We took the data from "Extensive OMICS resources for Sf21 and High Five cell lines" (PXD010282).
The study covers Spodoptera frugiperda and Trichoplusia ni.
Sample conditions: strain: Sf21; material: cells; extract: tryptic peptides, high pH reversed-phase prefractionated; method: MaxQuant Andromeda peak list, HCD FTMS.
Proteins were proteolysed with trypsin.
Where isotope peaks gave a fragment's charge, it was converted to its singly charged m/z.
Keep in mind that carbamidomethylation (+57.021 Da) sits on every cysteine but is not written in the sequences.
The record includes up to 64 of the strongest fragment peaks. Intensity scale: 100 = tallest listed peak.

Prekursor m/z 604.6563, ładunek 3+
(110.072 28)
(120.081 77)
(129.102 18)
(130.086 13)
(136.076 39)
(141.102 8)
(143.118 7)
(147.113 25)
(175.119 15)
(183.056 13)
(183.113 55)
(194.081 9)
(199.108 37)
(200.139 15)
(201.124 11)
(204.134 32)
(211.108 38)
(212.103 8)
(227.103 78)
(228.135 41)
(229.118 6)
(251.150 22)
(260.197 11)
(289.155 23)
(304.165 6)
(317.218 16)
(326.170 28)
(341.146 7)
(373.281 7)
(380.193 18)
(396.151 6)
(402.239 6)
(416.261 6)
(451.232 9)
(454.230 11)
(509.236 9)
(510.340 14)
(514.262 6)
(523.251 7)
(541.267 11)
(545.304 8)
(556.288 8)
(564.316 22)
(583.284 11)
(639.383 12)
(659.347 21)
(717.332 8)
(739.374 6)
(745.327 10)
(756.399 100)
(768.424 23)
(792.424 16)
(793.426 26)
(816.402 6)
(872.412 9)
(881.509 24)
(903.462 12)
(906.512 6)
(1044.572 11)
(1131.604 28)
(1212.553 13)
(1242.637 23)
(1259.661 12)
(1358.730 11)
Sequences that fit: {"LNPEVQSYLEEHLLK": "99%"}
Molecular formula: C82H130N20O26 | Monoisotopic mass: 1810.9465 Da | Intensity explained: 39% | Bond coverage: 12 of 14 | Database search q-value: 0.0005 | Measured neutral mass: 1810.947 Da
Fragment ions: y1 147.113, y2 260.197, y3 373.281, y4 510.340, y5 639.383, y6 768.424, y7 881.509, y8 1044.572, y9 1131.604, y10 1259.661, y11 1358.730, b2 228.135, b4 454.230, y1-H2O 129.102, y1-NH3 130.086, y10-NH3 1242.637, b2-NH3 211.108, a2 200.139, int(PEV) 326.170, int(NPE) 341.146, int(EHL) 380.193, int(EEH) 396.151, int(LEEH) 509.236, imm H 110.072, imm Y 136.076